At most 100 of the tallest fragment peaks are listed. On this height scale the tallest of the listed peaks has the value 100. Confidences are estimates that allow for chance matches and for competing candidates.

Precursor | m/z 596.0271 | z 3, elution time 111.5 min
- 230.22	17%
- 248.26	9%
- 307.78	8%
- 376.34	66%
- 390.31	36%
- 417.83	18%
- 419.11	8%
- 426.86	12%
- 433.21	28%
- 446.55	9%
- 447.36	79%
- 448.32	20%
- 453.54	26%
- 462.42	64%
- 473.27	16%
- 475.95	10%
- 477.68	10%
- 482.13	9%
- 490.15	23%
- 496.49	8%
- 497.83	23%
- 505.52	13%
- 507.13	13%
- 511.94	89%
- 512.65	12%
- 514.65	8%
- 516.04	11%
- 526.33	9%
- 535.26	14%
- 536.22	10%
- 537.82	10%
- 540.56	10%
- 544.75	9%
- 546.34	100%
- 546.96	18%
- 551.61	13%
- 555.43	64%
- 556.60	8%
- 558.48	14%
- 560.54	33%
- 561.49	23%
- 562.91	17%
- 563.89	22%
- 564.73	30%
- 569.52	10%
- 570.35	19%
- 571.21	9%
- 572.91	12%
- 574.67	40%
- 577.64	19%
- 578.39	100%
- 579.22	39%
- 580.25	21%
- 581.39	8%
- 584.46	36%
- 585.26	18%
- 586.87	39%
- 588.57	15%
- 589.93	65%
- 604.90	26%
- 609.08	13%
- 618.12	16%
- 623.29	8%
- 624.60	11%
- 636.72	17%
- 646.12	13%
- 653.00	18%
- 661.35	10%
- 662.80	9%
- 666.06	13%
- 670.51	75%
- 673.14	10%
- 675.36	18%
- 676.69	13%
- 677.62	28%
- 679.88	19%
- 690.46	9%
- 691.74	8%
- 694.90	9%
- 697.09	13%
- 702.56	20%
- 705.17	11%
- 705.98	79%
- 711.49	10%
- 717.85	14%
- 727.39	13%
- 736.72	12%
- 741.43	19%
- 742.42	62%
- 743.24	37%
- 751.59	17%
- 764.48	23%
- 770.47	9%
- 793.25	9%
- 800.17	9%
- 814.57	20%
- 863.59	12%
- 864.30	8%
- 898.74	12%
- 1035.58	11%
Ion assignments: 376.34 [y_1 +K[TMT6plex]] | 447.36 [y_2 +A] | 578.39 [y_3 +M] | 677.62 [y_4 +V] | 764.48 [y_5 +S] | 863.59 [y_6 +V] | 1035.58 [y_8 +TA] | 751.59 [b_5] | 426.86 [b_6++ +T] | 462.42 [b_7++ +A] | 511.94 [b_8++ +V] | 555.43 [b_9++ +S] | 604.90 [b_10++ +V] | 670.51 [b_11++ +M] | 705.98 [b_12++ +A] | 448.32 [y_2 iso1] | 579.22 [y_3 iso1]
Possible identities:
#1 [TMT6plex]-LTHLGTAVSVMAK[TMT6plex] (secure, 99%)
Elemental formula: C74[13C]8H142N18[15N]2O21S
Error: +0.4 ppm
Share of listed intensity explained: 36%
Bonds covered: 8 of 12
Neutral mass: 1785.059 Da

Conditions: The biological source of the sample is Homo sapiens. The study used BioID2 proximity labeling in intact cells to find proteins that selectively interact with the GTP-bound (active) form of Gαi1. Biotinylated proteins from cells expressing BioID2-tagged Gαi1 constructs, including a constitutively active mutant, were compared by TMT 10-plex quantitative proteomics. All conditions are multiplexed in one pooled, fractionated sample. Reduction with DTT, chloroacetamide alkylation, trypsin digestion, C18 desalting, TMT10plex labeling, pooled, high-pH reversed-phase fractionation into 8 fractions; nano-LC C18 50 cm, Orbitrap Fusion, multinotch SPS-MS3 quantitation. The protease used was trypsin. Data were collected with CID fragmentation on Orbitrap Fusion. Expect fragment mass errors of up to 0.5 m/z.